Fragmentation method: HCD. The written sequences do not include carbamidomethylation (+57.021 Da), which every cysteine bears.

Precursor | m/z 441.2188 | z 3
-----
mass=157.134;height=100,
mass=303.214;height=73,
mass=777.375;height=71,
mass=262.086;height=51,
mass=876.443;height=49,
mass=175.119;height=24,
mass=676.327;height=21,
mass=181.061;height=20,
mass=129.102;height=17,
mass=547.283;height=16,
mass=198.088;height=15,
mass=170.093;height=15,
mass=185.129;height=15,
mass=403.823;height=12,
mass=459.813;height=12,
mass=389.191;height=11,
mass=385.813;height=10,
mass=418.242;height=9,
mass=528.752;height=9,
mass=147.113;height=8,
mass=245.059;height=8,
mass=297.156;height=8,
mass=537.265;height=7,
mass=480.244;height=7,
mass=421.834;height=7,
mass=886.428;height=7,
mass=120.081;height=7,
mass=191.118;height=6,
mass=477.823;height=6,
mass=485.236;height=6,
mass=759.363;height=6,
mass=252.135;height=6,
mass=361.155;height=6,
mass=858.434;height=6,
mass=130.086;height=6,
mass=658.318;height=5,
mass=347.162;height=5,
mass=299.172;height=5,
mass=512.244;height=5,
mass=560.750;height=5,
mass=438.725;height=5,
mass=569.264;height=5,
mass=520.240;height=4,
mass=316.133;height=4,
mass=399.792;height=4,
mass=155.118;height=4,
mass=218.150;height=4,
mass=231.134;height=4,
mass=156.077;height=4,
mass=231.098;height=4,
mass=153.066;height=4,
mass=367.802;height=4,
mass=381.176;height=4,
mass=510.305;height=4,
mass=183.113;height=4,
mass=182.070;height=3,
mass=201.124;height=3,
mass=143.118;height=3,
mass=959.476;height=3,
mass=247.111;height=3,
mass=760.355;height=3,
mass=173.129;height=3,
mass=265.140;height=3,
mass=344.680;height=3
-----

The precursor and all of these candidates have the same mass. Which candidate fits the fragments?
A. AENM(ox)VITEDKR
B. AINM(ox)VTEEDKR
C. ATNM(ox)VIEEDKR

Answer: B (AINM(ox)VTEEDKR).

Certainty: high
Peak identities:
m/z 157.134: a2
m/z 173.129: int(VT-CO)
m/z 175.119: y1
m/z 183.113: int(VT-H2O)
m/z 185.129: b2
m/z 201.124: int(VT)
m/z 231.098: int(TE)
m/z 247.111: int(M(ox)V)
m/z 262.086: int(NM(ox))
m/z 265.140: y4-H2O 2+
m/z 299.172: b3
m/z 303.214: y2
m/z 361.155: int(NM(ox)V)
m/z 389.191: y6 2+
m/z 418.242: y3
m/z 438.725: y7 2+
m/z 480.244: y8-CH4SO 2+
m/z 512.244: y8 2+
m/z 537.265: y9-CH4SO 2+
m/z 547.283: y4
m/z 560.750: y9-NH3 2+
m/z 569.264: y9 2+
m/z 658.318: y5-H2O
m/z 676.327: y5
m/z 759.363: y6-H2O
m/z 760.355: y6-NH3
m/z 777.375: y6
m/z 858.434: y7-H2O
m/z 876.443: y7
m/z 959.476: y8-CH4SO